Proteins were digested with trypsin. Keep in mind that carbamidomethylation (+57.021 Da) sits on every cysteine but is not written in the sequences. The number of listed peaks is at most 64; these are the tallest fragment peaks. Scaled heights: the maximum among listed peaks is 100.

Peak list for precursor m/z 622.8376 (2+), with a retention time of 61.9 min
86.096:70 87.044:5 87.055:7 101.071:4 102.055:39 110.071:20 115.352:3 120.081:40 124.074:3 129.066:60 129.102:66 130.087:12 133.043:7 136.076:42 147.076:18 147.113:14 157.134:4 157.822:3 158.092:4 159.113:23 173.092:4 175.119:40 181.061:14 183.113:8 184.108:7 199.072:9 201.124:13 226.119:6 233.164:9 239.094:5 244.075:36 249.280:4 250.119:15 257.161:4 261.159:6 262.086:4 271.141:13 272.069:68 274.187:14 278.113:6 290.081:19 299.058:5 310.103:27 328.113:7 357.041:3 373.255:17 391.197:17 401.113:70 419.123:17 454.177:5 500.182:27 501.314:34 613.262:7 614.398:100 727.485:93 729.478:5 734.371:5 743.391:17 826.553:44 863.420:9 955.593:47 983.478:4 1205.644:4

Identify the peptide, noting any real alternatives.
- ECEVILQVVR (99%)

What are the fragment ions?
- y5, 614.398
- y6, 727.485
- imm L/I, 86.096
- b3-18, 401.113
- b2-18, 272.069
- y8, 955.593
- y7, 826.553
- y1, 175.119
- a1, 102.055
- y4, 501.314
- b4-18, 500.182
- b2, 290.081
- b3, 419.123
- y3, 373.255
- y2, 274.187
- imm C(cam), 133.043
- b5-18, 613.262
- imm Q, 101.071
- a2, 262.086
- y1-17, 158.092
- y2-17, 257.161

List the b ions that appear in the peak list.
b2 and b3.

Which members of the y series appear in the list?
y1, y2, y3, y4, y5, y6, y7 and y8.